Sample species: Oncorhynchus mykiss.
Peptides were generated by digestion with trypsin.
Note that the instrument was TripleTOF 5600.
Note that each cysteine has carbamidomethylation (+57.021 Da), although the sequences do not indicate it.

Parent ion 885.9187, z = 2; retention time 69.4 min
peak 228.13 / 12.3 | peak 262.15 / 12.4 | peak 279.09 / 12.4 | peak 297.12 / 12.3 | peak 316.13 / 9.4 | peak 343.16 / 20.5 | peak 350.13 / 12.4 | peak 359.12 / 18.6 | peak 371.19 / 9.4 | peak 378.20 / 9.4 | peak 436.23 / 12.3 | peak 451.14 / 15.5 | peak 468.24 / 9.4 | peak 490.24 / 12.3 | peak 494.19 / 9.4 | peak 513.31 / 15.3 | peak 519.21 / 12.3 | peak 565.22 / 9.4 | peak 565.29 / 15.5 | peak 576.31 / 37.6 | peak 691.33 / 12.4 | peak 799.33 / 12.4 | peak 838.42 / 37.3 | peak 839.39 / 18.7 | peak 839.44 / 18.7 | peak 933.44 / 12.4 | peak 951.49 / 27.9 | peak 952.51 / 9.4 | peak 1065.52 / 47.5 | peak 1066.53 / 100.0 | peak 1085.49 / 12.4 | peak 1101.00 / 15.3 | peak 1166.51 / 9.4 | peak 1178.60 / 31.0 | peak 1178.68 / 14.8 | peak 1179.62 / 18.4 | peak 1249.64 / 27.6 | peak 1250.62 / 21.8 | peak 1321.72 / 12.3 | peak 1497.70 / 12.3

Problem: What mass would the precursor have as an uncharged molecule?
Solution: Neutral mass = 2 × (m/z − 1.00728) = 1769.823 Da.

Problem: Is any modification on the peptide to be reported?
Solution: No, none to report.

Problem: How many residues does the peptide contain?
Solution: Residues: 16.

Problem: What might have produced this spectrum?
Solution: GDYDAALNIFDSQVSR 0.99

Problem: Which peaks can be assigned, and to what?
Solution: y2+ = 262.15, YDA internal = 350.13, b4+ = 451.14, y5+ = 576.31, y6+ = 691.33, y7+ = 838.42, b9+ = 933.44, y8+ = 951.49, y9+ = 1065.52, y10+ = 1178.60, y11+ = 1249.64

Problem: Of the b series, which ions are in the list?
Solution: b4 and b9.

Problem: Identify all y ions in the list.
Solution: y2, y5, y6, y7, y8, y9, y10 and y11.

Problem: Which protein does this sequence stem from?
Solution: Tetratricopeptide repeat protein 38 (GSONMT00069876001, A0A060WGZ1), residues 266 to 281.

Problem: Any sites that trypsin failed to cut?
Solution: It has none.